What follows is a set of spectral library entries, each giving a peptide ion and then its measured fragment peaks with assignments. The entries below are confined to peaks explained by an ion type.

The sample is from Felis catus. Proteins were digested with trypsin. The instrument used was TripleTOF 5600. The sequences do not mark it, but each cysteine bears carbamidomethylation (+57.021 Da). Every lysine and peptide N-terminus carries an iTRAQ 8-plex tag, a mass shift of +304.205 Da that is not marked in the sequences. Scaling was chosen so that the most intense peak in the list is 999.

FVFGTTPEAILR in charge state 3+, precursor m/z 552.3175
1) 158.091 91 (y1-17)
2) 175.116 354 (y1)
3) 227.101 258 (int. PE)
4) 271.175 187 (y2-17)
5) 288.198 87 (y2)
6) 298.138 503 (int. PEA)
7) 411.219 132 (int. PEAI)
8) 424.284 250 (a1)
9) 452.279 999 (b1)
10) 472.323 362 (y4)
11) 523.355 271 (a2)
12) 583.354 107 (y5-18)
13) 601.358 262 (y5)
14) 670.428 58 (a3)
15) 698.415 797 (b3)
16) 755.452 150 (b4)
17) 799.470 87 (y7)
18) 957.548 98 (b6)
19) 1104.600 62 (y10)
Estimated confidence: almost certain, 99%

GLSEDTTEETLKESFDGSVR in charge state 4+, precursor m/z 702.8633
1) 102.056 118 (Imm-E)
2) 175.119 260 (y1)
3) 185.093 139 (int. TT-18)
4) 189.088 97 (int. SE-28)
5) 199.072 121 (int. SE-18)
6) 203.103 80 (int. TT)
7) 213.087 100 (int. TE-18)
8) 217.082 145 (int. SE)
9) 231.098 124 (int. TE)
10) 305.212 201 (tag ion)
11) 332.111 116 (int. SED)
12) 361.226 63 (y3)
13) 362.233 704 (b1)
14) 401.213 83 (y4-17)
15) 418.243 999 (y4)
16) 447.323 310 (a2)
17) 475.317 664 (b2)
18) 533.269 212 (y5)
19) 534.357 68 (a3)
20) 544.337 312 (b3-18)
21) 562.349 427 (b3)
22) 663.398 78 (a4)
23) 673.379 74 (b4-18)
24) 680.339 208 (y6)
25) 691.391 326 (b4)
26) 767.371 381 (y7)
27) 771.925 99 (y11^2+)
28) 806.425 643 (b5)
29) 878.408 134 (y8-18)
30) 889.459 245 (b6-18)
31) 896.410 554 (y8)
32) 907.471 186 (b6)
33) 990.507 87 (b7-18)
34) 1008.527 90 (b7)
35) 1328.711 176 (y9)
36) 1441.817 62 (y10)
37) 1671.895 90 (y12)
38) 1800.936 83 (y13)
Estimated confidence: almost certain, 99%